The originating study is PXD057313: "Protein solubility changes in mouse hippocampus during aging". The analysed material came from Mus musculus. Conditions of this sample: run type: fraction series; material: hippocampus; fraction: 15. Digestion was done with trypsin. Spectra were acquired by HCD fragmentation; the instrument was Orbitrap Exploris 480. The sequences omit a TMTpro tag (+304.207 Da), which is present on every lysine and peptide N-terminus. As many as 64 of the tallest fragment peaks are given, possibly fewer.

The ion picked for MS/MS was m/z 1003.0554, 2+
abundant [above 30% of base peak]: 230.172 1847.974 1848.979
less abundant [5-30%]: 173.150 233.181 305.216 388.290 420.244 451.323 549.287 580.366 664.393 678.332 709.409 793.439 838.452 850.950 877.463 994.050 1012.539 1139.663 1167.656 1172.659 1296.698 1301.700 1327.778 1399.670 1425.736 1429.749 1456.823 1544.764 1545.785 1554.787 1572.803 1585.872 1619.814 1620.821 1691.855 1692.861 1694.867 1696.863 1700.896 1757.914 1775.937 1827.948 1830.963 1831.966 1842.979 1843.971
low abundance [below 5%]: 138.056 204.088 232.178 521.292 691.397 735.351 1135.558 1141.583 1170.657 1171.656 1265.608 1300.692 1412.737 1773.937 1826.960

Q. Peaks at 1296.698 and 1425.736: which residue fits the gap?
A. Difference 129.038, in line with glutamate (E) (residue mass 129.043).

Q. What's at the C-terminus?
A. The residue is lysine (K).

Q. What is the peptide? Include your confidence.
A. DEEGKEEEK
Chance of being right: 99%

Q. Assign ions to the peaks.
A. {"451.32": "y1", "580.37": "y2", "709.41": "y3", "838.45": "y4", "1327.78": "y6", "664.39": "y6²⁺", "1456.82": "y7", "1585.87": "y8", "793.44": "y8²⁺", "420.24": "b1", "549.29": "b2", "678.33": "b3", "735.35": "b4", "1167.66": "b5", "1296.70": "b6", "1425.74": "b7", "1554.79": "b8", "691.40": "y3-H2O", "521.29": "a2", "1139.66": "a5", "994.05": "parent-H2O²⁺", "305.22": "cleaved tag"}

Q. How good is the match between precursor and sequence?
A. Compared with the calculated m/z (1003.0489), the error amounts to +6.5 ppm.

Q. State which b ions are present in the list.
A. b1, b2, b3, b4, b5, b6, b7 and b8.

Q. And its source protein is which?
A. Calnexin (Canx, P35564), residues 527 to 535.